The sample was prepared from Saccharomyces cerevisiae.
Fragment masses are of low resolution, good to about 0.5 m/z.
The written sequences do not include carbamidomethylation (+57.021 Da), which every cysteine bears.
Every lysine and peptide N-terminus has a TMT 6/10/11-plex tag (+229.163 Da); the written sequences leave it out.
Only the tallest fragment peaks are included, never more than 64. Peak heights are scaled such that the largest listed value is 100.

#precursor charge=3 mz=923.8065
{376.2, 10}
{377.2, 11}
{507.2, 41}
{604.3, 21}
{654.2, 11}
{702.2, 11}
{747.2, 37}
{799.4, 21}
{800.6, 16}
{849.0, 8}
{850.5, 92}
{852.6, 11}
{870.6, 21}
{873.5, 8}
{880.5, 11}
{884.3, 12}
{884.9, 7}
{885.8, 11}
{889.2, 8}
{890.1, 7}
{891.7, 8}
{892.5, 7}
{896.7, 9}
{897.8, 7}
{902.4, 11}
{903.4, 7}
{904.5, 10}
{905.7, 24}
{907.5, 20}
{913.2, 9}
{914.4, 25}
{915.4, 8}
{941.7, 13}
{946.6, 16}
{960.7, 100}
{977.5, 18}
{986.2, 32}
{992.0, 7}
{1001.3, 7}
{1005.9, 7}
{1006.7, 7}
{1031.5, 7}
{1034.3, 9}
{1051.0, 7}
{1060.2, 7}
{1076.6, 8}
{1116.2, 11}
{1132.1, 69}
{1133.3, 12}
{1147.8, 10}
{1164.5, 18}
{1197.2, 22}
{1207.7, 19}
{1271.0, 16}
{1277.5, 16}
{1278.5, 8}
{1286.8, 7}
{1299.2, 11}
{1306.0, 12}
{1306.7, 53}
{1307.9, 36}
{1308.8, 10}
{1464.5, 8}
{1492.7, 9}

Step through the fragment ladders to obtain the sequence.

Precursor m/z 923.8065, charge 3+, neutral mass 2768.398 Da.

y series, C-terminal end first, starting from the mass of water plus a proton (19.018):
y1 376.2: +357.2 = K(+229.16)
y2 507.2: +131.0 = M
y? 850.5: +343.3 = an unassigned stretch
y? 1207.7: +357.2 = K(+229.16)
y? 1306.7: +99.0 = V
y? 1492.7: +186.0 = W
From the end of the y ladder to the whole peptide (MH+): 1276.7 = an unassigned stretch

b ladder, starting at 1.007 for a proton, read from the N-terminus:
b1 377.2: +376.2 = F with the terminal +229.16
b? 799.4: +422.2 = an unassigned stretch
b? 914.4: +115.0 = D
b? 1001.3: +86.9 = S
b? 1164.5: +163.2 = Y
b? 1277.5: +113.0 = L/I

Result: F{422.2}DSYLWVK{343.3}MK, incomplete where a mass is shown. L stands for leucine or isoleucine, which have the same mass.

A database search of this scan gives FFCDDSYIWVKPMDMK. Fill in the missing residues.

FC(+57.02)D accounts for the 422.2 gap (calc. 422.126).
PMD accounts for the 343.3 gap (calc. 343.120).
The whole peptide comes to 2768.398 Da, against 2768.398 measured.

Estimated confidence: very strong
Peak identities: 376.2 is y1 +K, 507.2 is y2 +M, 850.5 is y5 +PMD, 1207.7 is y6 +K, 1306.7 is y7 +V, 1492.7 is y8 +W, 747.2 is y8 2+, 884.9 is y10 2+ +YI, 986.2 is y12 2+ +DS, 1197.2 is y15 2+ +FCD, 377.2 is b1 +F, 799.4 is b4 +FCD, 914.4 is b5 +D, 1001.3 is b6 +S, 1164.5 is b7 +Y, 1277.5 is b8 +I, 960.7 is b11 2+ +WVK, 1132.1 is b14 2+ +PMD, 604.3 is y3-H2O or y6 2+, 915.4 is b5 iso1, 1278.5 is b8 iso1, 1307.9 is y7 iso1